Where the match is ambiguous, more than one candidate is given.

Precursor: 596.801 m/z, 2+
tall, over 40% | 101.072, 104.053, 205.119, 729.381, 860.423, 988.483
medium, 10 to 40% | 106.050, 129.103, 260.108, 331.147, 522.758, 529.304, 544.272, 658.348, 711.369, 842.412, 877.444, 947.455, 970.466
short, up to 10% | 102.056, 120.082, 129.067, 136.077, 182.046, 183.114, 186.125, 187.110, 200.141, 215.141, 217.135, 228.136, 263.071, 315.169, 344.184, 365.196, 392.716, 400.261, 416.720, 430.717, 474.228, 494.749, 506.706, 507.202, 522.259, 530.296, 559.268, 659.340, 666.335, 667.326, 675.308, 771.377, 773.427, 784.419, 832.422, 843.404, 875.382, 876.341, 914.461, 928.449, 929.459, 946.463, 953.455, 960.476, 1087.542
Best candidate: GKTLEEAMQVS
Posterior probability: 0.99
Monoisotopic mass: 1191.5805 Da
Intensity explained: 69%
Cleavages seen: 8 of 10
Order not shown by the fragments: G1-K2, T3-L4
Assignments: imm(Q) (101.072), imm(E) (102.056), imm(M) (104.053), y1 (106.050), b2 (186.125), y2-18 (187.110), QV-28 internal (200.141), y2 (205.119), TL internal (215.141), QV internal (228.136), MQ internal (260.108), y3-18 (315.169), AMQ internal (331.147), TLE internal (344.184), b7^2 (365.196), b4 (400.261), b8^2 (430.717), b9^2 (494.749), b5 (529.304), b10^2 (544.272), b6 (658.348), b7-18 (711.369), b7 (729.381), b8-18 (842.412), b8-17 (843.404), b8 (860.423), b9-18 (970.466), b9 (988.483), b10 (1087.542)

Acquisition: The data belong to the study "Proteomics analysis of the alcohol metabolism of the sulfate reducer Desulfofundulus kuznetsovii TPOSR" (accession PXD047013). Species: Desulfofundulus sp. TPOSR. Sample conditions: strain: TPOSR (DSM 110707); genome: GCF_011393055.1; material: cells; treatment: methanol (20 mM) as electron donor; time: mid-exponential phase. Digested with trypsin. For these measurements the instrument was Orbitrap Exploris 480 and fragmentation was done by HCD.